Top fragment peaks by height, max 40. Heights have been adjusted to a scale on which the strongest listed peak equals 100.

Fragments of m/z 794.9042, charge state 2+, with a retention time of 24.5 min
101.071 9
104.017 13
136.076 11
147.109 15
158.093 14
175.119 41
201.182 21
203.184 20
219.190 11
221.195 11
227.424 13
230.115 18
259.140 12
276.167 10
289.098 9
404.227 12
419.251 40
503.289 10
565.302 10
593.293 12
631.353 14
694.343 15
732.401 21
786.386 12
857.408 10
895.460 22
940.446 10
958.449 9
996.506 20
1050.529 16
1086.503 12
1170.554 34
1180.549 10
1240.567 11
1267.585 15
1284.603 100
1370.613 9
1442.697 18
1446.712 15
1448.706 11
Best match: [iTRAQ8plex]-NC[Propionamide]TYTQVQTR
Estimated confidence: 0.90
Mods: an iTRAQ 8-plex tag on the N-terminus and propionamide on C2
Error: -2.7 ppm
Bond coverage: 9 of 9
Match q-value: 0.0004
Observed mass: 1587.794 Da
Order taken from the database: none
Interpreted peaks:
ion	m/z
immonium Q	101.071
immonium Y	136.076
y_1-17	158.093
y_1	175.119
int. TQ	230.115
y_2-17	259.140
y_2	276.167
y_3	404.227
b_1	419.251
y_4	503.289
a_2	565.302
b_2	593.293
y_5	631.353
b_3	694.343
y_6	732.401
parent-17^2+	786.386
b_4	857.408
y_7	895.460
b_5-18	940.446
b_5	958.449
y_8	996.506
b_6	1086.503
y_9	1170.554

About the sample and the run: Organism: Capra hircus. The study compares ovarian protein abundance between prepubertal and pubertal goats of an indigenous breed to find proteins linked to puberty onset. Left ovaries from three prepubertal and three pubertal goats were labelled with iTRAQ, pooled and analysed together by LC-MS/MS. Conditions of this sample: strain: Anhui white goat; material: ovary; itraq mix: prepubertal and pubertal ovaries. Protease for the digest: trypsin. Data were collected on Q Exactive HF.